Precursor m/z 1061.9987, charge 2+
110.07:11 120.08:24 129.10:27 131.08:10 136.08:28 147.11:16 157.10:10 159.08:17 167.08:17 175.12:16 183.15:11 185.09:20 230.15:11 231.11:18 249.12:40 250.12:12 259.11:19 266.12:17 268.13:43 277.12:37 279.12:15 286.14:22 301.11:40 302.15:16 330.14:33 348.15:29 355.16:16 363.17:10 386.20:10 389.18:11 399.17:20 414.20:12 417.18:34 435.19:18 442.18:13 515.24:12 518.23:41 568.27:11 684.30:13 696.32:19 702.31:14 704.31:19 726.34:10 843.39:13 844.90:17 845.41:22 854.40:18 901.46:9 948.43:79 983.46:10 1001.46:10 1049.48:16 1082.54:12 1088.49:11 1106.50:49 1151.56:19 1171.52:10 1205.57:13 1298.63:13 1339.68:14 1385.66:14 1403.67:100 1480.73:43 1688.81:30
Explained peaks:
ion	m/z
immonium H	110.07
immonium F	120.08
internal VG-CO	129.10
internal AS-CO	131.08
internal VG	157.10
internal AS	159.08
internal SP-H2O	167.08
internal SP	185.09
a2	249.12
b2-H2O	259.11
internal HQ	266.12
internal PST-H2O	268.13
b2	277.12
internal PST	286.14
b3-H2O	330.14
b3	348.15
y3-H2O	363.17
b4-H2O	417.18
b4	435.19
y4	518.23
internal PFWH	568.27
internal PFWHQ	696.32
b7-H2O	702.31
y5	704.31
internal PFWHQF	843.39
y15(2+)	844.90
y15(2+) M+1	845.41
y7	948.43
y8	1049.48
y9-H2O	1088.49
y9	1106.50
y10	1205.57
y12-H2O	1385.66
y12	1403.67
y15	1688.81
Top hit: EFASPSTPTVGTPFWHQFS
Posterior probability: 99%
Next best: -
Chemical formula: C100H135N23O29
Precursor error: +1.5 ppm
Matched intensity: 66%
Backbone bonds with an ion: 10 of 18
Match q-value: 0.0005
Precursor neutral mass: 2121.983 Da
Residues the ladder does not order: E1-F2, P5-T7, P8-T9, P13-F14, H16-S19

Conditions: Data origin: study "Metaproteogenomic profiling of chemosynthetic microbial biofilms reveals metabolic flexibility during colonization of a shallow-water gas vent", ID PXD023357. Experimental condition: organism: microbial mat metagenome (Epsilon- and Gammaproteobacteria); material: filamentous microbial biofilm; setting: shallow-water marine gas vent, about 3 m depth; extract: total protein, Laemmli buffer and urea, in-gel trypsin digest; method: label-free nanoLC-MS/MS, C18, Q Exactive HF, data-dependent acquisition. Digestion enzyme: trypsin.